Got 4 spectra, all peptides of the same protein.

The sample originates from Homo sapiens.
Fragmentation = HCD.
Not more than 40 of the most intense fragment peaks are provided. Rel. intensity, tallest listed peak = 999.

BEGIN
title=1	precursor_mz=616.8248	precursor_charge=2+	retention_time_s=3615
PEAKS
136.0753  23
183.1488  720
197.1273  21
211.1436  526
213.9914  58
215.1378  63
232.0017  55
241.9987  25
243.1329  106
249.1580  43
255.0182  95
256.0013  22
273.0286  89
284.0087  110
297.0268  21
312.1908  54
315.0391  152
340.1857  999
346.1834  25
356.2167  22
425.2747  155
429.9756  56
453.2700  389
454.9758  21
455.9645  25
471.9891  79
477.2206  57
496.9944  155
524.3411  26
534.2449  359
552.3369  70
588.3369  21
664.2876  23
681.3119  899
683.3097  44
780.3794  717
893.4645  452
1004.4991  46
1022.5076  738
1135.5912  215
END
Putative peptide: PLEIVFGMNGR
ID confidence: 99%
Other candidates: none found
Fragment annotation:
340.1857,b3
681.3119,y6
1022.5076,y9
183.1488,a2
780.3794,y7
211.1436,b2
893.4645,y8
453.2700,b4
534.2449,y5
1135.5912,y10
425.2747,a4
243.1329,int LE
552.3369,b5
215.1378,int LE-CO
477.2206,y4
312.1908,a3
1004.4991,y9-H2O
524.3411,a5
346.1834,y3
664.2876,y6-NH3
356.2167,int LEI

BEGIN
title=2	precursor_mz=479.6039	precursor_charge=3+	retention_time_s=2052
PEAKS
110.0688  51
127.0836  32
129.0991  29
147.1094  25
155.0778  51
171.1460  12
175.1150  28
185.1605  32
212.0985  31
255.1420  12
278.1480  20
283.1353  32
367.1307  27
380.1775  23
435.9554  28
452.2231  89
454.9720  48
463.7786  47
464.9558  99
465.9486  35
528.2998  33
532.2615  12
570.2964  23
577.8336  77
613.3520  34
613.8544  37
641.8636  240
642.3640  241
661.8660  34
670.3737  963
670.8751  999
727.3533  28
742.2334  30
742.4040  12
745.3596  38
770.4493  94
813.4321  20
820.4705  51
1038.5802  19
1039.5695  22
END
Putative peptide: PGGAVERPLSLNAR
ID confidence: 99%
Other candidates: none found
Fragment annotation:
670.8751,y13^2 isotope
670.3737,y13^2
642.3640,y12^2 isotope
641.8636,y12^2
770.4493,y7
577.8336,y10^2
463.7786,y8^2
613.8544,y11^2 isotope
661.8660,y13-NH3^2
613.3520,y11^2
528.2998,y9^2

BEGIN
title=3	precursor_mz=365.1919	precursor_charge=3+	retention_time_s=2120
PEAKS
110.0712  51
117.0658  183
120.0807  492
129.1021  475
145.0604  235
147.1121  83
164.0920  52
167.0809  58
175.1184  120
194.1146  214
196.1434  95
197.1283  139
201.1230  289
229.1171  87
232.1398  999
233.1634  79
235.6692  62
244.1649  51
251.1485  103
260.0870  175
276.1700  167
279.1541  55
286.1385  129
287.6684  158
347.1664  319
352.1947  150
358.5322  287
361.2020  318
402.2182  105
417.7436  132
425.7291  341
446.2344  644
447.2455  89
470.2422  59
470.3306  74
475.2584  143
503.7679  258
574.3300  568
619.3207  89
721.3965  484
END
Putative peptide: SGDIFKVDVGG
ID confidence: 85%
Other candidates: none found
Fragment annotation:
446.2344,y5
574.3300,y6
120.0807,immonium F
721.3965,y7
347.1664,y4
361.2020,y7^2
503.7679,y10^2
145.0604,b2
117.0658,a2
260.0870,b3
287.6684,y6^2
352.1947,y7-H2O^2
475.2584,y9^2
417.7436,y8^2
279.1541,y6-NH3^2

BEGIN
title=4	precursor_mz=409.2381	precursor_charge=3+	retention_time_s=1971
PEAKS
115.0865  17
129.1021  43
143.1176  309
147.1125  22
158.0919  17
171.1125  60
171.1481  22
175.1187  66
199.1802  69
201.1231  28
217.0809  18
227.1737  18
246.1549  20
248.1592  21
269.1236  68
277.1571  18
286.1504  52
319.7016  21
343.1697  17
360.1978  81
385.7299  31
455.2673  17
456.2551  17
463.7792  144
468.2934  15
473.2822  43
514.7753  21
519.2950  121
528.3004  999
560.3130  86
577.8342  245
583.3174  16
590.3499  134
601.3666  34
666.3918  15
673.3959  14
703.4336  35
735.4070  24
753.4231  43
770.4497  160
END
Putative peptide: AVERPLSLNAR
ID confidence: 99%
Other candidates: none found
Fragment annotation:
528.3004,y9^2
143.1176,a2
577.8342,y10^2
770.4497,y7
463.7792,y8^2
519.2950,y9-H2O^2
560.3130,y5
360.1978,y3
175.1187,y1
171.1125,b2
286.1504,int ER
473.2822,y4
753.4231,b7
385.7299,y7^2
201.1231,int LS
735.4070,b7-H2O
246.1549,y2
277.1571,b5^2
343.1697,y3-NH3
455.2673,y8-NH3^2
456.2551,b4
158.0919,y1-NH3
666.3918,b6
673.3959,y6

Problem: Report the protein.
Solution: Exosome complex component RRP40 (EXOSC3, Q9NQT5).

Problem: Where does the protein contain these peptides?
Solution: PGGAVERPLSLNAR (45-58), AVERPLSLNAR (48-58), SGDIFKVDVGG (125-135), PLEIVFGMNGR (226-236).

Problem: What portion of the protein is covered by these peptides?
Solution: 36 of its 275 residues (13%).